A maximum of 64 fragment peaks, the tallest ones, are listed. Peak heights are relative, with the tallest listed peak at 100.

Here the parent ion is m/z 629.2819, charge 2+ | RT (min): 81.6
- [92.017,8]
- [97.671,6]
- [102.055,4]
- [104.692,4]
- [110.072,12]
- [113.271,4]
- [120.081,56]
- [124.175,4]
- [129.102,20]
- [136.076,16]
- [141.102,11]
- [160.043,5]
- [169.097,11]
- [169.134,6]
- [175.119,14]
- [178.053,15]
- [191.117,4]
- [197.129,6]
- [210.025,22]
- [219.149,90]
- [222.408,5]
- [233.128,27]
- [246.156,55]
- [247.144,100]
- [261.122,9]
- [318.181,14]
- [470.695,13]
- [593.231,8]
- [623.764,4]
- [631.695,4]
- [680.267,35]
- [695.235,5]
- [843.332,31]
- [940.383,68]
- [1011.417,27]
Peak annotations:
immonium E 102.055
immonium F 120.081
immonium Y 136.076
int AP-CO 141.102
int AP 169.097
y1+ 175.119
a2+ 219.149
int PY-CO 233.128
y2+ 246.156
b2+ 247.144
int PY 261.122
b3+ 318.181
y8++ 470.695
y5+ 593.231
y6+ 680.267
int PYSCED 695.235
y7+ 843.332
y8+ 940.383
y9+ 1011.417
Rank 1: VFAPYSCEDAR, very high, 99%
Theoretical neutral mass: 1256.5496 Da
Organism: Leishmania tarentolae
Neutral mass: 1256.549 Da

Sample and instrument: Species listed for the study: Leishmania tarentolae and Trypanosoma cruzi cruzi. Peptides were produced with trypsin as the protease. Instrument for these spectra: Q Exactive.